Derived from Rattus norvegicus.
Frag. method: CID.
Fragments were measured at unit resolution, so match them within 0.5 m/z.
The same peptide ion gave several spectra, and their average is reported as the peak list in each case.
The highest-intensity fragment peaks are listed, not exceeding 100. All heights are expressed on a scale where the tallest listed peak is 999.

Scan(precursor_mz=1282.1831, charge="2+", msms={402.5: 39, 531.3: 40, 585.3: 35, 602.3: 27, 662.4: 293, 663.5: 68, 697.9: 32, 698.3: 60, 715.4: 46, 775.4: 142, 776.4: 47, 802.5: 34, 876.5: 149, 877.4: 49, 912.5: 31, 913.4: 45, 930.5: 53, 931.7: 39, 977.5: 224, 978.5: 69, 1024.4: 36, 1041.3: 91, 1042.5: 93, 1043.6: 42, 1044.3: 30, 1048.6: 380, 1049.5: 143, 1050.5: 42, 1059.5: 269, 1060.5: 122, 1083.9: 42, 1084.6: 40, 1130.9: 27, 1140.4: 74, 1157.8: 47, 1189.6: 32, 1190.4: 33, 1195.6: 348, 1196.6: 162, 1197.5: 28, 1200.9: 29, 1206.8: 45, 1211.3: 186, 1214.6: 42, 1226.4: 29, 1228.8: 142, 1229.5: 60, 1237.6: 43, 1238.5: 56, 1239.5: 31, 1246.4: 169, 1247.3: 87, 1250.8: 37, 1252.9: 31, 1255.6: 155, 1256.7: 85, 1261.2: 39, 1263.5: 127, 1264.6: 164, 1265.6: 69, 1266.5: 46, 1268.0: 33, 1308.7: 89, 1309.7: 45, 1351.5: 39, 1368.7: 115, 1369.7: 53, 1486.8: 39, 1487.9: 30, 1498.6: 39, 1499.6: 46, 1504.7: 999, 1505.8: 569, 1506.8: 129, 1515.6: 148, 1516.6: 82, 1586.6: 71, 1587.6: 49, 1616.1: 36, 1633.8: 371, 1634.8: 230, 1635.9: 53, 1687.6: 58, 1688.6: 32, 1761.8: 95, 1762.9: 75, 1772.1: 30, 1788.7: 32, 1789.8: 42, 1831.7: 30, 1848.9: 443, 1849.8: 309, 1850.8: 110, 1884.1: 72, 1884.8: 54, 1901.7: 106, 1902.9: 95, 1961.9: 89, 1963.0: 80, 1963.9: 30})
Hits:
* GQVIGFISQEPVLFATTIMENIR, confident
PTMs: none
Formula: C116H187N29O34S
Matched intensity: 69%
Protein match: Mitochondrial potassium channel ATP-binding subunit (Abcb8, Q5RKI8)
Position in protein: 530-552
What each peak is: 1504.7 y13; 1505.8 y13 iso1; 1848.9 y16; 1048.6 y9; 1633.8 y14; 1195.6 y10; 1849.8 y16 iso1; 662.4 y5; 1059.5 b10; 1634.8 y14 iso1; 977.5 y8; 1196.6 y10 iso1; 1255.6 b12; 876.5 y7; 1049.5 y9 iso1; 775.4 y6; 1060.5 b10 iso1; 1368.7 b13; 1761.8 y15; 1042.5 b10-NH3; 1961.9 y17; 1308.7 y11; 1256.7 b12 iso1; 1963.0 y17 iso1; 1762.9 y15 iso1; 1884.1 b18-H2O; 978.5 y8 iso1; 663.5 y5 iso1; 698.3 b7-NH3; 1238.5 b12-NH3; 930.5 b9; 1369.7 b13 iso1; 877.4 y7 iso1; 776.4 y6 iso1; 715.4 b7; 1309.7 y11 iso1; 913.4 b9-NH3; 1237.6 b12-H2O; 1043.6 b10-NH3 iso1; 531.3 y4; 1486.8 y13-H2O; 585.3 b6-NH3; 802.5 b8; 1189.6 y21(2+); 912.5 b9-H2O; 1239.5 b12-NH3 iso1; 1487.9 y13-H2O iso1; 602.3 b6